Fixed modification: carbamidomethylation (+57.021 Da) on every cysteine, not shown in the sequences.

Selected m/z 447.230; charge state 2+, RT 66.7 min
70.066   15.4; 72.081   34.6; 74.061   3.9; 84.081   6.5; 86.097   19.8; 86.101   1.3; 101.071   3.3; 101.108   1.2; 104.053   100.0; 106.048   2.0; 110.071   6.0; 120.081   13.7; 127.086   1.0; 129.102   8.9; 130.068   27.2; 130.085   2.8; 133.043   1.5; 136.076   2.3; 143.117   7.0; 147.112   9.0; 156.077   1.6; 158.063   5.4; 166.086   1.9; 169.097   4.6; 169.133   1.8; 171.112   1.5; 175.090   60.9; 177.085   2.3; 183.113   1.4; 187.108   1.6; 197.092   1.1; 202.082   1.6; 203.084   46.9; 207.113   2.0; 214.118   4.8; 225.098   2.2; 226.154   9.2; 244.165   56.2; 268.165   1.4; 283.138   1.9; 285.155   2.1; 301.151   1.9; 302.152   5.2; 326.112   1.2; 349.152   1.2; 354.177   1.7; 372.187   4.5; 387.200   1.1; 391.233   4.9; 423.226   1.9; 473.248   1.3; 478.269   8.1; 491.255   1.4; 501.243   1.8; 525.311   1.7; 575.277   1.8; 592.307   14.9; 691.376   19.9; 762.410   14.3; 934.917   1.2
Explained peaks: Imm-P 70.07; Imm-V 72.08; Imm-K-NH3 84.08; Imm-K 101.11; Imm-M 104.05; Imm-F 120.08; y(1)-H2O 129.10; y(1)-NH3 130.09; internal AV-CO 143.12; y(1) 147.11; internal AV 171.11; a(2) 175.09; internal NS 202.08; b(2) 203.08; internal VN 214.12; y(2)-H2O 226.15; y(2) 244.17; internal VNS-H2O 283.14; internal AVN 285.16; internal VNS 301.15; b(3) 302.15; internal NSF 349.15; internal AVNS 372.19; y(3) 391.23; y(4) 478.27; y(5)-NH3 575.28; y(5) 592.31; y(6) 691.38; y(7) 762.41
Proposed peptide: MAVNSFPK (99%)
Intensity explained: 81%; Cleavages seen: 7 of 7; Protein's organism: Homo sapiens; Measured neutral mass: 892.445 Da; Residues the ladder does not order: none

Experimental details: The sample under study is from Homo sapiens. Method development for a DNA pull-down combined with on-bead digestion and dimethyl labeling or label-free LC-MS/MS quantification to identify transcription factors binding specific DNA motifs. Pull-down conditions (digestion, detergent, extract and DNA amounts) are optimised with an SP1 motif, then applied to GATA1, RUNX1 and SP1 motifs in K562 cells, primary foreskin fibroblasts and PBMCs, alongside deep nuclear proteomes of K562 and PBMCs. The sample: strain: K562; treatment: none (nuclear proteome); extract: nuclear extract, FASP digest; method: label-free, SAX fractionation; fraction: SAX pH 11. The peptides come from proteins digested with trypsin. Acquired with HCD fragmentation.